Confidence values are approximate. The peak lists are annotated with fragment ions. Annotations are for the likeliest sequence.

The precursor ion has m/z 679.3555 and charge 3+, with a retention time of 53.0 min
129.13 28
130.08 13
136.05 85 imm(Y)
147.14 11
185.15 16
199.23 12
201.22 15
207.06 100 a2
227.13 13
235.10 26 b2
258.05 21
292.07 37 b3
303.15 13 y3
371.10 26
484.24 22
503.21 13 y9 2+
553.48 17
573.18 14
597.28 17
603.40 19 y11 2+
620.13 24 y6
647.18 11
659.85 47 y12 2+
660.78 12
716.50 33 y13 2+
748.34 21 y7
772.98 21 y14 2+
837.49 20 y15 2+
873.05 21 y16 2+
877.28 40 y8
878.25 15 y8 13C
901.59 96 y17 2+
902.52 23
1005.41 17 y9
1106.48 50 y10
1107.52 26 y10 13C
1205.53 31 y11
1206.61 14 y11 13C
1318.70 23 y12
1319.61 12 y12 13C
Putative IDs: {"AYGAELILVTKEQGMEGAR": 0.99}
Modifications: none
Precursor mass error: +1.9 ppm
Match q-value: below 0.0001
Neutral mass: 2035.045 Da
Order not fixed by the main ion series: A1-Y2, G14-E16, G17-R19

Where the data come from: Proteins were subjected to digestion with trypsin. The instrument in this experiment was Orbitrap Fusion; ions were fragmented by HCD. The fragment scans are low resolution (about ±0.5 m/z).